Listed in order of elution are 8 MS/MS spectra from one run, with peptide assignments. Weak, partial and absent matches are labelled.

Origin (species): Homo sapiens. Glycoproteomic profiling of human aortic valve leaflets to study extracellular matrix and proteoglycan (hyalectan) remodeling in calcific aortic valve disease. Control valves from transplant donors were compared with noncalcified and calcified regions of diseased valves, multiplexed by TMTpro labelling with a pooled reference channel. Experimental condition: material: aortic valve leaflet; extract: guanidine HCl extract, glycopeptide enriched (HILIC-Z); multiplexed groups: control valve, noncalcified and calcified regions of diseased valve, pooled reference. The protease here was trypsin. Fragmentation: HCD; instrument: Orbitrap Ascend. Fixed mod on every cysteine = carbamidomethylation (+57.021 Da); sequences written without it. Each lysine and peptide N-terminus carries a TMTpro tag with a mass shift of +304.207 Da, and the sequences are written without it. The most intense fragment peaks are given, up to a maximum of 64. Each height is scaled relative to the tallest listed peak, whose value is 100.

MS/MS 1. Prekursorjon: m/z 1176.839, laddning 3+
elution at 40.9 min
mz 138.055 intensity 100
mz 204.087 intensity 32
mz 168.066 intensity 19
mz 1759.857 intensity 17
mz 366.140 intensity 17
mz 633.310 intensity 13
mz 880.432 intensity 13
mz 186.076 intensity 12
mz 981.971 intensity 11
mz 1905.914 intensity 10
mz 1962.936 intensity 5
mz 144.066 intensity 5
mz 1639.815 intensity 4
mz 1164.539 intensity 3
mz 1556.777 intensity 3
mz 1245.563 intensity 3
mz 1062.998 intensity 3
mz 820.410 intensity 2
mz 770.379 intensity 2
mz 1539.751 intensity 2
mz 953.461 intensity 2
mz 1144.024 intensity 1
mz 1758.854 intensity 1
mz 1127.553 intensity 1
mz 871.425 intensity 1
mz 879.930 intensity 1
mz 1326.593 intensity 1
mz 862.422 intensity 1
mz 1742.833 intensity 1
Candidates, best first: unassigned

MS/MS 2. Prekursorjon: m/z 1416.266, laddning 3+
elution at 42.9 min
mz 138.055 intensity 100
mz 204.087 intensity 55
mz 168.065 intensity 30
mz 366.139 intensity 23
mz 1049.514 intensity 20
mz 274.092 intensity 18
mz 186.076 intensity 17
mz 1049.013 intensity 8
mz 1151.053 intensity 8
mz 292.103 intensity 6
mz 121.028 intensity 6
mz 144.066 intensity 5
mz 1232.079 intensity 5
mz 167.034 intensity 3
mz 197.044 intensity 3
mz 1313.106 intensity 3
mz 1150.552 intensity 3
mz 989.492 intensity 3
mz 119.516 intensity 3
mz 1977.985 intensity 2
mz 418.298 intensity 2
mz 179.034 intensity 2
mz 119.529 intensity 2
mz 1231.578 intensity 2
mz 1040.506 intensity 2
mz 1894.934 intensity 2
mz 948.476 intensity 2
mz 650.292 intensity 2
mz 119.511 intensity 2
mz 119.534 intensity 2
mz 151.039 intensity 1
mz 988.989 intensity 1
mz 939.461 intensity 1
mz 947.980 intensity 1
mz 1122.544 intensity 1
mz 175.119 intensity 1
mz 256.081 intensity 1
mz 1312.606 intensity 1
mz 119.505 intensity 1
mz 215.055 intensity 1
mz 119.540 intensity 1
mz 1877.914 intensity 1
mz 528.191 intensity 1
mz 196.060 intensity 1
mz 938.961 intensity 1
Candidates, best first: {"LQNNENNISCVER carrying about 2353 Da of N-glycan of unsettled composition": "90%"}
Matched peaks: 175.119 y1, 650.292 y5, 418.298 b1, 138.055 oxonium HexNAc fragment, 144.066 oxonium HexNAc fragment, 168.065 oxonium HexNAc-2H2O, 186.076 oxonium HexNAc-H2O, 204.087 oxonium HexNAc, 366.139 oxonium HexHexNAc, 528.191 oxonium Hex2HexNAc, 1049.013 Y1^2, 1150.552 Y2^2, 1231.578 Y3^2, 1312.606 Y4^2, 1049.514 Y1^2 isotope, 1151.053 Y2^2 isotope, 1232.079 Y3^2 isotope, 1313.106 Y4^2 isotope

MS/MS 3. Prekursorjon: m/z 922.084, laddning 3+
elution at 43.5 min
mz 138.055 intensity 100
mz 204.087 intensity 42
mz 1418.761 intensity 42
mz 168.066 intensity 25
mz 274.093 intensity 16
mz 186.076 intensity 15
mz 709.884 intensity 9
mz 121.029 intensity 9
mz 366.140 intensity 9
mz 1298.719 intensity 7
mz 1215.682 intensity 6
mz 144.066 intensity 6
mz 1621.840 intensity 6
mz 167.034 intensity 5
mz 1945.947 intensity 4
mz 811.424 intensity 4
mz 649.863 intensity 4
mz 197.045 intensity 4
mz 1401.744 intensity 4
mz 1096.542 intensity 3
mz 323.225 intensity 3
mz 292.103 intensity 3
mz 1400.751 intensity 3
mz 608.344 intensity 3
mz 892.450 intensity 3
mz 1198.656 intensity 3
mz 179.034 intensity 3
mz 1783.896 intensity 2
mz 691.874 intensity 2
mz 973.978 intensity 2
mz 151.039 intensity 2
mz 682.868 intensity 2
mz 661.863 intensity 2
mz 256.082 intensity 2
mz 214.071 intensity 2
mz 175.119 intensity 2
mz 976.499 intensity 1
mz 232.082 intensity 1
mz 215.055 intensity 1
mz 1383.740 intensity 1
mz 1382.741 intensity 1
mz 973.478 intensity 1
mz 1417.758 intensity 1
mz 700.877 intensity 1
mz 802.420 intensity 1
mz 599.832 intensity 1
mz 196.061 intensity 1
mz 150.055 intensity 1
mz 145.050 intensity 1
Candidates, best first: unknown

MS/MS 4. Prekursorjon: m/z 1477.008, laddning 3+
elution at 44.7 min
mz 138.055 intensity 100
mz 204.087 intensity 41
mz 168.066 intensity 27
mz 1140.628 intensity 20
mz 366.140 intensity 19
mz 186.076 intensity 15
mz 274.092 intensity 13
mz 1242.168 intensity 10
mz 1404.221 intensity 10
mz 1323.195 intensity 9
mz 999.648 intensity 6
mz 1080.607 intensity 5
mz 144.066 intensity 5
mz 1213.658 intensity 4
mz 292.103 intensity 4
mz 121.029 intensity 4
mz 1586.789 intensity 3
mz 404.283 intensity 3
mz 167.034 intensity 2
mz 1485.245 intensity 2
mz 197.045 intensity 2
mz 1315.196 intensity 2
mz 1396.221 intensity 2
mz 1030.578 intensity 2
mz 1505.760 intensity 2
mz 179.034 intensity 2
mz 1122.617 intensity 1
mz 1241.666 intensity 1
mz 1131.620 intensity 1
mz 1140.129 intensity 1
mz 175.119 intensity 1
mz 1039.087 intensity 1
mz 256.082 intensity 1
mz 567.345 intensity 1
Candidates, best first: {"VYKPSAGN(+2350.83)NSLYR selected as M+1": "90%"}
Elemental formula: C171[13C]14H297N27[15N]4O91
Organism: Homo sapiens
Residues whose order the peaks leave open: P4-Y12
Matched peaks: 175.119 y1, 404.283 b1, 567.345 b2, 999.648 b3, 138.055 oxonium HexNAc fragment, 144.066 oxonium HexNAc fragment, 168.066 oxonium HexNAc-2H2O, 186.076 oxonium HexNAc-H2O, 204.087 oxonium HexNAc, 274.092 oxonium NeuAc-H2O, 292.103 oxonium NeuAc, 366.140 oxonium HexHexNAc, 1039.087 Y0^2, 1140.628 Y1^2, 1213.658 Y1+Fuc^2, 1242.168 Y2^2, 1315.196 Y2+Fuc^2, 1323.195 Y3^2, 1404.221 Y4^2, 1485.245 Y5^2

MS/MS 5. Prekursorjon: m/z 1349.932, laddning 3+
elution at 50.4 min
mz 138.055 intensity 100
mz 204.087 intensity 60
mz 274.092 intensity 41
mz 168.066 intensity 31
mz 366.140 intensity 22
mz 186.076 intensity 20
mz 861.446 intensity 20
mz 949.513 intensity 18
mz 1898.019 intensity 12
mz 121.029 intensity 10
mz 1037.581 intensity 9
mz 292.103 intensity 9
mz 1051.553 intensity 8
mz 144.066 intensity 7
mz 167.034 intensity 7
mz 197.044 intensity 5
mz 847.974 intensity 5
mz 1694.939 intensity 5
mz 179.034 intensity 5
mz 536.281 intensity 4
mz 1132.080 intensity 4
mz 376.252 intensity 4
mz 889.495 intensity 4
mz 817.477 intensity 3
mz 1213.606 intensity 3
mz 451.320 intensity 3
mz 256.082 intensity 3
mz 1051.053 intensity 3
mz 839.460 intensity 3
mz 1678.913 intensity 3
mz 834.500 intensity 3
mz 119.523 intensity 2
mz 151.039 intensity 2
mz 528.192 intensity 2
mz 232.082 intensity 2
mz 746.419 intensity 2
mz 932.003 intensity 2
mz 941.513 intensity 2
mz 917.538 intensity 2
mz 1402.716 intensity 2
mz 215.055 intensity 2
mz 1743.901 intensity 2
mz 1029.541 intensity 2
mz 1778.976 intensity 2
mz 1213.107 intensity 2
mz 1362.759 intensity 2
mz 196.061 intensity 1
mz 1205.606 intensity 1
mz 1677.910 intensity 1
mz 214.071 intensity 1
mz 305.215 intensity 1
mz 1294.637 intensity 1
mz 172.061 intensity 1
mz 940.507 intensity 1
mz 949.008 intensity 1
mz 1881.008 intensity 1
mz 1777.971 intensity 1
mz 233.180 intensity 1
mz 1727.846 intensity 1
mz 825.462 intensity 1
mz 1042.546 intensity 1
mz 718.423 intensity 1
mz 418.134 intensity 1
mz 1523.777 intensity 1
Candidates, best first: {"ACPLDPATNK with an N-glycan of about 2353 Da, composition not settled": "90%"}
Matched peaks: 451.320 y1, 834.500 y5, 376.252 b1, 536.281 b2, 746.419 b4, 861.446 b5, 1029.541 b7, 817.477 y5-17, 718.423 a4, 138.055 oxonium HexNAc fragment, 144.066 oxonium HexNAc fragment, 168.066 oxonium HexNAc-2H2O, 186.076 oxonium HexNAc-H2O, 204.087 oxonium HexNAc, 366.140 oxonium HexHexNAc, 528.192 oxonium Hex2HexNAc, 847.974 Y0^2, 1051.053 Y2^2, 1132.080 Y3^2, 1213.107 Y4^2, 1694.939 Y0, 1898.019 Y1, 305.215 tag ion, 1213.606 Y4^2 isotope

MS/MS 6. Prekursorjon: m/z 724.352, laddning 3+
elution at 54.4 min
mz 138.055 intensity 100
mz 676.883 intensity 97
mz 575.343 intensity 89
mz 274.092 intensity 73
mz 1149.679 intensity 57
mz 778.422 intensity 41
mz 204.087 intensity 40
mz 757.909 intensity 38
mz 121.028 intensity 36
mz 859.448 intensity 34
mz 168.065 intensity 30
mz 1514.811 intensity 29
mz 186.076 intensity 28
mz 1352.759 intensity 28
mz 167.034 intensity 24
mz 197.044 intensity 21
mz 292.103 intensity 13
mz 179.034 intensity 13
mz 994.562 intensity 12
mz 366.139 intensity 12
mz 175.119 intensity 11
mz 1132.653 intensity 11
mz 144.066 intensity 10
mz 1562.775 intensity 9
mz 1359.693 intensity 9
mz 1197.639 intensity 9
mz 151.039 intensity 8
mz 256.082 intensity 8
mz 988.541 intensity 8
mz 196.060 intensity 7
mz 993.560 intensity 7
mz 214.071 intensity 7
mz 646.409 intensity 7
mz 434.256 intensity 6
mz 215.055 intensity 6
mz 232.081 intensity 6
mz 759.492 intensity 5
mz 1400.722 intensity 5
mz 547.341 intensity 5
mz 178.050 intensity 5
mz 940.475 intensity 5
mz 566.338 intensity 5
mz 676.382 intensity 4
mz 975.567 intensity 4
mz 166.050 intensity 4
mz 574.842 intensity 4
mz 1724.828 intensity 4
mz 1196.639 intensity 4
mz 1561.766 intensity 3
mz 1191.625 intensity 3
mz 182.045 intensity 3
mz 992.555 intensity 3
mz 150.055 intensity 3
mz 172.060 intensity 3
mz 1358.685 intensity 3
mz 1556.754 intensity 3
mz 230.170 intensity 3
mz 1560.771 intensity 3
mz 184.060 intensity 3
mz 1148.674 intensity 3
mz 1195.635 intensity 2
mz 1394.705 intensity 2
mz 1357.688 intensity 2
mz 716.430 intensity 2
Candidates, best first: {"EIVIS(+1021.36)ER": "90%"}
Elemental formula: C83[13C]7H152N14[15N]2O44
Organism: Homo sapiens
Residues whose order the peaks leave open: S5-E6
Matched peaks: 175.119 y1, 716.430 y6, 434.256 b1, 547.341 b2, 646.409 b3, 759.492 b4, 975.567 b6, 138.055 oxonium HexNAc fragment, 144.066 oxonium HexNAc fragment, 168.065 oxonium HexNAc-2H2O, 186.076 oxonium HexNAc-H2O, 204.087 oxonium HexNAc, 274.092 oxonium NeuAc-H2O, 292.103 oxonium NeuAc, 366.139 oxonium HexHexNAc, 575.343 Y0^2, 676.883 Y1^2, 1149.679 Y0, 1352.759 Y1

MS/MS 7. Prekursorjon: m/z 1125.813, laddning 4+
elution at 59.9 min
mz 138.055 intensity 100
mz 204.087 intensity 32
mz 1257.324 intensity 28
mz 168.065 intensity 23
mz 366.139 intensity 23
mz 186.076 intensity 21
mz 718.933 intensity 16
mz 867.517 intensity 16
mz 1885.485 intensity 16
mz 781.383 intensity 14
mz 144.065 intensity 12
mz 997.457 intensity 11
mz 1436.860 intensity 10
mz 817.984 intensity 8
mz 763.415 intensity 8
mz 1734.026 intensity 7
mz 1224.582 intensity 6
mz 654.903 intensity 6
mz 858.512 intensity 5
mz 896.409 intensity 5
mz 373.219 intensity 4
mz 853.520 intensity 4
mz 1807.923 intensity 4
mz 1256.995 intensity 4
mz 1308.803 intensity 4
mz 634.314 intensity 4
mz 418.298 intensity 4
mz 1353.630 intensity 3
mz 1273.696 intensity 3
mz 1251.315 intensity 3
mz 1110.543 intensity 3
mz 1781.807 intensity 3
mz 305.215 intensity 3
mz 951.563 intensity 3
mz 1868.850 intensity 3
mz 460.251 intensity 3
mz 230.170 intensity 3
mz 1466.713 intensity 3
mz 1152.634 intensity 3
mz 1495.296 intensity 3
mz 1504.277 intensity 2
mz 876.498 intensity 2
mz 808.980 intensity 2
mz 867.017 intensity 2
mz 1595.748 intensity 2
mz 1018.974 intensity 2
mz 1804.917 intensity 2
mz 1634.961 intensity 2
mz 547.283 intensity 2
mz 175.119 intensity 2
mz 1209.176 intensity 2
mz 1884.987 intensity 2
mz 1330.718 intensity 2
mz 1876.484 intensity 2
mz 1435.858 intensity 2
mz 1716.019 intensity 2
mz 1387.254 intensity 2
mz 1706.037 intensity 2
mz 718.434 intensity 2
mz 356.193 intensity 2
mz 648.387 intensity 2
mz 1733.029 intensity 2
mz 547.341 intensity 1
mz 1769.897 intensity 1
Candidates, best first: not identified

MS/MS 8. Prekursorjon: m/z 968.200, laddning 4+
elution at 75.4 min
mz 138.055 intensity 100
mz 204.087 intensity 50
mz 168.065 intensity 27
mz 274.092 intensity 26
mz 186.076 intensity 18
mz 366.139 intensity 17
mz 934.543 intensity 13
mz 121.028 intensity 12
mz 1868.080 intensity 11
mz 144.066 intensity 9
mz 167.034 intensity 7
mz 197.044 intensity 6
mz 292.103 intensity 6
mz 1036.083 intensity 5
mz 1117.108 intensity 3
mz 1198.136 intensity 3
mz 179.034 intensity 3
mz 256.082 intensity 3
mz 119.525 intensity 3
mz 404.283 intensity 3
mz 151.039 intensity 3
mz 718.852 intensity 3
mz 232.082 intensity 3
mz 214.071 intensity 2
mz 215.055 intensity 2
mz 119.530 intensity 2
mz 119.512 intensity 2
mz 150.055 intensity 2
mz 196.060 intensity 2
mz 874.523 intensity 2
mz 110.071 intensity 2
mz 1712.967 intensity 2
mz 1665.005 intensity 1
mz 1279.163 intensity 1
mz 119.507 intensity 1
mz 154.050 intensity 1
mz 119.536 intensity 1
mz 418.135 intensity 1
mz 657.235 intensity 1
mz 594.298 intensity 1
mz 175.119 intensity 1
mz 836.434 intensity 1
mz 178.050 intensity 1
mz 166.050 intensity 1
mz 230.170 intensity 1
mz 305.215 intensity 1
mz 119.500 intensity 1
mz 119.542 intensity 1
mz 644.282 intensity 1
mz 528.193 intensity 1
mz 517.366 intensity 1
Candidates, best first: {"VITVQVAN(+2204.77)FTLR": "90%"}
Elemental formula: C154[13C]7H266N24[15N]2O81
Organism: Homo sapiens
Residues whose order the peaks leave open: T3-L11
Matched peaks: 175.119 y1, 404.283 b1, 517.366 b2, 138.055 oxonium HexNAc fragment, 144.066 oxonium HexNAc fragment, 168.065 oxonium HexNAc-2H2O, 186.076 oxonium HexNAc-H2O, 204.087 oxonium HexNAc, 274.092 oxonium NeuAc-H2O, 292.103 oxonium NeuAc, 366.139 oxonium HexHexNAc, 528.193 oxonium Hex2HexNAc, 657.235 oxonium HexHexNAcNeuAc, 934.543 Y1^2, 1036.083 Y2^2, 1117.108 Y3^2, 1198.136 Y4^2, 1279.163 Y5^2, 1665.005 Y0, 1868.080 Y1, 305.215 tag ion